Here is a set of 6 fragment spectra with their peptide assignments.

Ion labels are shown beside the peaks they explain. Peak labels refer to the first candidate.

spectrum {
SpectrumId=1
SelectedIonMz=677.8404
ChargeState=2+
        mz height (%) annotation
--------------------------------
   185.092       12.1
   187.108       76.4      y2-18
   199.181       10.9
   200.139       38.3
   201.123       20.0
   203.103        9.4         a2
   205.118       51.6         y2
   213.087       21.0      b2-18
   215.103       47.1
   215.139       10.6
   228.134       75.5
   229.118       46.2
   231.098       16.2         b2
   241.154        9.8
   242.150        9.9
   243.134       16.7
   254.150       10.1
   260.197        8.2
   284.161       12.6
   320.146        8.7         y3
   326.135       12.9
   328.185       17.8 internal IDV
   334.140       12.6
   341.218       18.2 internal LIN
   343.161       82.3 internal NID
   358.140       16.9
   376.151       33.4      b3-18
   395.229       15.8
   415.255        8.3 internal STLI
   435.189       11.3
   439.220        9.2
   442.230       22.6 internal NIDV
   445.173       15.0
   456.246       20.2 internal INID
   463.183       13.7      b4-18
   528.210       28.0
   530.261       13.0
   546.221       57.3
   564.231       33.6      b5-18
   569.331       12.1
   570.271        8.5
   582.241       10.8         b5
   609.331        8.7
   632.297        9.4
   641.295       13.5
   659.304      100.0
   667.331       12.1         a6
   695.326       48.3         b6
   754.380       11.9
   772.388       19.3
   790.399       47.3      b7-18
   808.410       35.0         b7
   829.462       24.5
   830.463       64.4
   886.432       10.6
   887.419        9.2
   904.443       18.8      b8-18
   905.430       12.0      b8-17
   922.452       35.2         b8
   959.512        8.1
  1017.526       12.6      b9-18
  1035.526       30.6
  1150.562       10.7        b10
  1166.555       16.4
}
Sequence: ETYSTLINIDVS
Posterior probability: 99%
PTMs: none | Elemental formula: C59H95N13O23 | Precursor error: -0.1 ppm | Intensity explained: 44% | From protein: Nucleoporin NIC96 (NIC96, P34077) | Protein positions: 827-838 | Observed mass: 1353.666 Da

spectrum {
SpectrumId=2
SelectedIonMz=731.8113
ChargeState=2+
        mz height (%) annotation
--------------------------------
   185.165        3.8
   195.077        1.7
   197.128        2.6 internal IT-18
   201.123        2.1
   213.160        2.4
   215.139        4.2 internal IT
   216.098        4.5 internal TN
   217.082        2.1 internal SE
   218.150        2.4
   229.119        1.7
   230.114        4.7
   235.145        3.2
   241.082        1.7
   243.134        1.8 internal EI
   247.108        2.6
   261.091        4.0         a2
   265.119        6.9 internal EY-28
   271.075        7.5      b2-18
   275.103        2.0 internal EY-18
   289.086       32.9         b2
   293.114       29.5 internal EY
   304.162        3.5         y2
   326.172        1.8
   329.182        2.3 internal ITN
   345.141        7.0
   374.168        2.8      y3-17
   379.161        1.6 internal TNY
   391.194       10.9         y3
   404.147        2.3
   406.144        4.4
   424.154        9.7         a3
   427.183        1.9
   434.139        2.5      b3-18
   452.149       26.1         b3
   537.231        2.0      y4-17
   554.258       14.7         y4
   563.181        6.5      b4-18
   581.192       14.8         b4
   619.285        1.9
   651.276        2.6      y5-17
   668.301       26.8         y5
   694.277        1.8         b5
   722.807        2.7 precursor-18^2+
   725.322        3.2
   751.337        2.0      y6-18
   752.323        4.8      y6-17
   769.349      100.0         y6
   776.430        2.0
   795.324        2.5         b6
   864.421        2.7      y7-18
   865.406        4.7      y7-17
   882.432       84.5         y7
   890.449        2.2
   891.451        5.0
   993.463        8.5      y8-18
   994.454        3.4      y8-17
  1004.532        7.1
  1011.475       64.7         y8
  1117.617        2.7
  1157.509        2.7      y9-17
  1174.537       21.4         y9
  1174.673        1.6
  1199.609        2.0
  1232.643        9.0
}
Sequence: (+27.99)-MEYEITNYSER
Posterior probability: 85%
PTMs: formylation on the N-terminus | Elemental formula: C62H91N15O24S | Precursor error: -0.1 ppm | Intensity explained: 87% | From protein: Acetyl-CoA carboxylase (ACC1, Q00955) | Protein positions: 14-24 | Observed mass: 1461.608 Da

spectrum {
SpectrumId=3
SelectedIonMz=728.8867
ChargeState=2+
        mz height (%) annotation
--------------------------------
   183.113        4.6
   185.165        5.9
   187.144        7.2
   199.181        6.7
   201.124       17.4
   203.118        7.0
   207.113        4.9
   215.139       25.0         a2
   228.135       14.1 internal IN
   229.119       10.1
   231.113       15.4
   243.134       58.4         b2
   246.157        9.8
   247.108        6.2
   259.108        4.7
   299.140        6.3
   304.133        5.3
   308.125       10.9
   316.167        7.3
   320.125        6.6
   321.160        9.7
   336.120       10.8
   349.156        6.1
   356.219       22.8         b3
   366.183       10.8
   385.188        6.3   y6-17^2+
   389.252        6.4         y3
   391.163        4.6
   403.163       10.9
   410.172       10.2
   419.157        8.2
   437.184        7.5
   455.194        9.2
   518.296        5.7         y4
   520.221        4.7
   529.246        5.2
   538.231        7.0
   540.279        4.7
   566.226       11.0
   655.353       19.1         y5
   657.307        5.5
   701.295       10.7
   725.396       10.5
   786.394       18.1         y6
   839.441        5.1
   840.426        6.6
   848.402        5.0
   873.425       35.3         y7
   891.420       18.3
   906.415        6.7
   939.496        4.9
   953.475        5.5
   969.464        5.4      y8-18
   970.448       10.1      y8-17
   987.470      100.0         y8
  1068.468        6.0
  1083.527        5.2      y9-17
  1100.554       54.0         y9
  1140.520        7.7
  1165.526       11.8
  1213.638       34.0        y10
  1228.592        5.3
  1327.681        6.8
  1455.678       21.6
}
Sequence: LELINSMHETIR isolated at M+1
Posterior probability: 99%
PTMs: none | Elemental formula: C62H106N18O20S | Intensity explained: 52% | From protein: Coatomer subunit alpha (COP1, P53622) | Protein positions: 522-533 | Observed mass: 1455.759 Da (M+1 peak)

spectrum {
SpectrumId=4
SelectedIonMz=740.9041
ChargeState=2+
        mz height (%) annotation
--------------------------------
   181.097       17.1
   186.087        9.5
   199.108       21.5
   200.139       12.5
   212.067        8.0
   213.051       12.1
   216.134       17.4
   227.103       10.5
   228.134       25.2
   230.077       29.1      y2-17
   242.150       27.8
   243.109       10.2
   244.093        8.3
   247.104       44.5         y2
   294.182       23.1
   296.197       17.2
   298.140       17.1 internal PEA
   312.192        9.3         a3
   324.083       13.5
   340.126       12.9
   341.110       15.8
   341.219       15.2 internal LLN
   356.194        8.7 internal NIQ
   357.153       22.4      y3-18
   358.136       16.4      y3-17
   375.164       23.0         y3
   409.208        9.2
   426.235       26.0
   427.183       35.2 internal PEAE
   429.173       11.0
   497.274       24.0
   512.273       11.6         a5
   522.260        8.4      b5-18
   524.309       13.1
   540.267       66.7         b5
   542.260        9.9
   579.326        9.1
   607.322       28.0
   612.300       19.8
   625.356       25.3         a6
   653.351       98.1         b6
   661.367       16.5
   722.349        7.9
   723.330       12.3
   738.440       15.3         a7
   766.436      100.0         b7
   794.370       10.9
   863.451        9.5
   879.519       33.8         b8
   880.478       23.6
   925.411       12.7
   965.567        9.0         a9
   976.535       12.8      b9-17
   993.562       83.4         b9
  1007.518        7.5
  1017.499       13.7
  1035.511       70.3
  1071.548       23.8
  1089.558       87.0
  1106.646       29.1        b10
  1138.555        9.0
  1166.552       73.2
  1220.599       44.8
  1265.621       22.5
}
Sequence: IPEAEILLNIQNN
Posterior probability: 99%
PTMs: none | Elemental formula: C65H109N17O22 | Precursor error: +0.2 ppm | Intensity explained: 45% | From protein: Nucleoporin NUP159 (NUP159, P40477) | Protein positions: 1263-1275 | Observed mass: 1479.794 Da

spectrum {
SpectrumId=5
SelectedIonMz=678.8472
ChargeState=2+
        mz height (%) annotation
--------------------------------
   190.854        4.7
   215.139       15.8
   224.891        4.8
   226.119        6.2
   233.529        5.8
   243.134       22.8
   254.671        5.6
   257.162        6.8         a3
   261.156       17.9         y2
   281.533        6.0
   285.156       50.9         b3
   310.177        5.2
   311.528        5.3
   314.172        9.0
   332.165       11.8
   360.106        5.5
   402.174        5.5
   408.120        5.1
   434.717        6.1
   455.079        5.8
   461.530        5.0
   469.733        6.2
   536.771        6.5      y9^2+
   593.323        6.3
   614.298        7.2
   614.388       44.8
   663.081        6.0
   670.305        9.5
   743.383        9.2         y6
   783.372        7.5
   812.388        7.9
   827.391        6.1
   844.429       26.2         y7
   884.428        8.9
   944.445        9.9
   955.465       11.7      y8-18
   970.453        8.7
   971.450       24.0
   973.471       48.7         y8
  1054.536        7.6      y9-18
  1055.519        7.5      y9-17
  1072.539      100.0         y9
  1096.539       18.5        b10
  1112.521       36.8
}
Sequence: NGIVETNRPDNK
Posterior probability: 99%
PTMs: none | Elemental formula: C55H93N19O21 | Precursor error: +0.4 ppm | Intensity explained: 49% | From protein: 26S proteasome regulatory subunit RPN7 (RPN7, Q06103) | Protein positions: 385-396 | Observed mass: 1355.680 Da

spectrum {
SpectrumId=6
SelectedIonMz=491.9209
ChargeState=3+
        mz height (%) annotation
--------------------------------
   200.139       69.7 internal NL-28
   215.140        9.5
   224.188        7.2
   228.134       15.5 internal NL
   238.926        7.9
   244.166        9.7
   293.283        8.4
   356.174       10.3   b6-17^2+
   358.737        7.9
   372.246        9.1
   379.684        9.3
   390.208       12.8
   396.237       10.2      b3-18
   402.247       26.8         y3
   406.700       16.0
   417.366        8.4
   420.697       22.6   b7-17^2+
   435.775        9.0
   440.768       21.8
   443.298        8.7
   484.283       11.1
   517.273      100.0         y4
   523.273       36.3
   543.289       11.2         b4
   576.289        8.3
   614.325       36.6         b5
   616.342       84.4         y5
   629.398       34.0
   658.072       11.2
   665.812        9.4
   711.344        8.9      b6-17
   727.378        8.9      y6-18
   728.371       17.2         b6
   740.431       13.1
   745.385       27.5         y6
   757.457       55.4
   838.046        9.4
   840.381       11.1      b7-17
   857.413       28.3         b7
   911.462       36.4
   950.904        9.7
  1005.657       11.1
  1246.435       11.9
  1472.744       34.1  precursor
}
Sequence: RKEEANEVDNLR isolated at M+1
Posterior probability: 99%
PTMs: none | Elemental formula: C59H101N21O23 | Intensity explained: 56% | From protein: Actin cytoskeleton-regulatory complex protein END3 (END3, P39013) | Protein positions: 237-248 | Observed mass: 1472.741 Da (M+1 peak)

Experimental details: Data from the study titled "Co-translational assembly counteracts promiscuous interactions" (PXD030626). Sample species: Saccharomyces cerevisiae. Digestion was done with trypsin. Measured on Orbitrap Fusion Lumos. Processing: isotope clusters collapsed and converted to charge 1; other peaks left as measured.